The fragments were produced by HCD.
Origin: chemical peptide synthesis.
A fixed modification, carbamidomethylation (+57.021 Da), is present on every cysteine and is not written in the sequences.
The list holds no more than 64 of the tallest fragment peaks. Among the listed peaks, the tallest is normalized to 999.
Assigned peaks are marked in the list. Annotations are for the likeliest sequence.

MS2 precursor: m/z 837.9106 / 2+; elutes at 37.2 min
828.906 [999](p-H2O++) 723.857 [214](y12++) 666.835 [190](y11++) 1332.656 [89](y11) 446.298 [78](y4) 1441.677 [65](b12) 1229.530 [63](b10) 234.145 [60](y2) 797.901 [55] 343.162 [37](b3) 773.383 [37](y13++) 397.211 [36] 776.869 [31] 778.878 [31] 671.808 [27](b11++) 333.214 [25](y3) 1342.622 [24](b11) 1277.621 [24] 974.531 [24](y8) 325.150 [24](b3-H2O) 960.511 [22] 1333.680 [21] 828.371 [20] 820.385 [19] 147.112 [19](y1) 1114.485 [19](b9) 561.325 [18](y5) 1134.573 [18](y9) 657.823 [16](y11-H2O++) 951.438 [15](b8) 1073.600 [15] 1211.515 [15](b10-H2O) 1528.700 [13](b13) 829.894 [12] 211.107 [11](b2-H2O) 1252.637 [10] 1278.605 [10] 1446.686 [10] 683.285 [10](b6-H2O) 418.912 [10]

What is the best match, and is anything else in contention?
EVNPTCHLYDLVSK
Estimated confidence: 0.99

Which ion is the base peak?
The peak at m/z 828.906 belongs to p-H2O++, i.e. the whole peptide after loss of water.

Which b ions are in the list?
b3, b8, b9, b10, b11, b12 and b13.

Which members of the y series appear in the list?
y1, y2, y3, y4, y5, y8, y9, y11, y12 and y13.